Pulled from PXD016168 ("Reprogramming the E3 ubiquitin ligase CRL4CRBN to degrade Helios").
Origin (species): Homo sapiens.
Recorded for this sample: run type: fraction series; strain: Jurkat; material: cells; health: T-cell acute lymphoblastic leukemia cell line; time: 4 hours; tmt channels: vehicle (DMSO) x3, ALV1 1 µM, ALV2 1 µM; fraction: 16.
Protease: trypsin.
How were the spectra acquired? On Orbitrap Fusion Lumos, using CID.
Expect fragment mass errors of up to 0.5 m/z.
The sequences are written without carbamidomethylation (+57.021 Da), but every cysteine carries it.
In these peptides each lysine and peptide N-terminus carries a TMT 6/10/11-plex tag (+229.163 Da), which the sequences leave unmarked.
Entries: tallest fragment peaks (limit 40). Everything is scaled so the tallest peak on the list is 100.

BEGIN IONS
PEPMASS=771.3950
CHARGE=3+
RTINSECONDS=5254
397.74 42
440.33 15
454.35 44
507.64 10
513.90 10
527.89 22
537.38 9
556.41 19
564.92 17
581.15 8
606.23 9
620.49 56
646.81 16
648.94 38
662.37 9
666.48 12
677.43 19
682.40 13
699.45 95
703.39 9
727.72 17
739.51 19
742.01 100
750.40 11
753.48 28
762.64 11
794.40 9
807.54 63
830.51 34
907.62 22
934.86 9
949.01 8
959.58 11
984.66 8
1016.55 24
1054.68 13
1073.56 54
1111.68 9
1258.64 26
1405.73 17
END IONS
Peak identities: 699.45 y7 | 830.51 y8 +M | 959.58 y9 +E | 1016.55 y10 +G | 1073.56 y11 +G | 1258.64 y13 +GQ | 1405.73 y14 +F | 703.39 y14++ | 666.48 b4 | 794.40 b5 +Q | 397.74 b5++ | 907.62 b6 +I | 454.35 b6++ | 1054.68 b7 +F | 527.89 b7++ | 1111.68 b8 +G | 556.41 b8++ | 620.49 b9++ +Q | 648.94 b10++ +G | 677.43 b11++ +G | 742.01 b12++ +E | 807.54 b13++ +M | 949.01 b16++ +PGE | 984.66 b17++ +A | 682.40 y7-NH3 | 537.38 b3 or y11++
Call: GLHEQIFGQGGEMPGEAAVR
Match confidence: 99%
Modifications: only the fixed ones
Chemical formula: C97[13C]4H159N28[15N]O31S
Calculated mass: 2311.1582 Da
Precursor mass error: +2.1 ppm
Backbone bonds with an ion: 12 of 19
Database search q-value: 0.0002
From protein: DNA polymerase subunit gamma-1 (POLG, P54098)